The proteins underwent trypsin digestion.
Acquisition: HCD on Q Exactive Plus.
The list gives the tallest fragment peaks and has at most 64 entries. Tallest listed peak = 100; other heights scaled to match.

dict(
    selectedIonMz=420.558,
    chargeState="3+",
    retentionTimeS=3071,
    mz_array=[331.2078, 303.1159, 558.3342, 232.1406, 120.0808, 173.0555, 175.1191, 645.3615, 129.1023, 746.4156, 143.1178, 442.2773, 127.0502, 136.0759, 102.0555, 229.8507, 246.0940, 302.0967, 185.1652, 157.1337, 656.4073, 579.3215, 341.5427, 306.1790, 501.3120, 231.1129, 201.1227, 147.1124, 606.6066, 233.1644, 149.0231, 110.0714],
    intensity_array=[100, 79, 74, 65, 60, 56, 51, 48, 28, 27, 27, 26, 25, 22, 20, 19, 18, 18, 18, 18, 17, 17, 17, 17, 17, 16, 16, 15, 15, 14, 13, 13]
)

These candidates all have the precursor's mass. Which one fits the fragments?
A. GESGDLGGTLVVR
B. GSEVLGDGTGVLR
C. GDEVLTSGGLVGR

Best fit: C

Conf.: 99%
Labelled peaks: [(102.0555, "Imm-E"), (173.0555, "b2"), (175.1191, "y1"), (232.1406, "y2"), (302.0967, "b3"), (331.2078, "y3"), (501.3120, "y5"), (558.3342, "y6"), (645.3615, "y7"), (746.4156, "y8")]